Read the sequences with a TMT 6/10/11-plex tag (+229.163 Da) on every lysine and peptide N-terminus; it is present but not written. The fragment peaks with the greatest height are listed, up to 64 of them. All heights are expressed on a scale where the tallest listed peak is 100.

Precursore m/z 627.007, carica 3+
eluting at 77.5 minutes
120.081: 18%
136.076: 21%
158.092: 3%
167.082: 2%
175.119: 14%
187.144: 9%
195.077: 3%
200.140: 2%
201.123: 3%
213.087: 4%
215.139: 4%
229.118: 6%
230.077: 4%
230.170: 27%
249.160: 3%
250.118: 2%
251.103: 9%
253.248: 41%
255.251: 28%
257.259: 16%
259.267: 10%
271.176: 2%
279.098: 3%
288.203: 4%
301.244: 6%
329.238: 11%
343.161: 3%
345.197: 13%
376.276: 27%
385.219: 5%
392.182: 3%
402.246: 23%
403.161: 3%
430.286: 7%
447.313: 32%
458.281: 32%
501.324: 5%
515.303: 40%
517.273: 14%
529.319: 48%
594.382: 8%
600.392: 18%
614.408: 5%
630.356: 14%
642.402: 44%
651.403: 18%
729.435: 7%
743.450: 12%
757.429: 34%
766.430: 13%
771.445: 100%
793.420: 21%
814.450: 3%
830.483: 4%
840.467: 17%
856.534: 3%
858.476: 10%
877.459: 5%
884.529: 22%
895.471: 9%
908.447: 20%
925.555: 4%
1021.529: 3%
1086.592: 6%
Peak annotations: 136.076 -> imm(Y), 158.092 -> y1-17, 175.119 -> y1, 230.170 -> intact tag, 271.176 -> y2-17, 288.203 -> y2, 301.244 -> a1, 329.238 -> b1, 343.161 -> LDN internal, 385.219 -> y3-17, 392.182 -> LDY internal, 402.246 -> y3, 430.286 -> a2, 458.281 -> b2, 515.303 -> b3, 517.273 -> y4, 630.356 -> y5, 729.435 -> a5, 757.429 -> b5, 793.420 -> y6, 830.483 -> a6, 840.467 -> b6-18, 858.476 -> b6, 908.447 -> y7, 1021.529 -> y8, 1086.592 -> b8
What it could be:
* VEGLETLDYLDNLR - 99%
Calculated mass: 1877.9937 Da; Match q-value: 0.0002; Source protein: glucose-6-phosphate 1-epimerase (KIW84_014049, A0A9D5GYM1); Location: 189-202; Organism: Pisum sativum

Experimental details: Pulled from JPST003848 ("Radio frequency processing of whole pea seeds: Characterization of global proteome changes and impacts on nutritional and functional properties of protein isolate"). Source species: Lathyrus oleraceus subsp. oleraceus. The sample: material: seed protein isolate. Digested with trypsin. Instrument for these spectra: Q Exactive.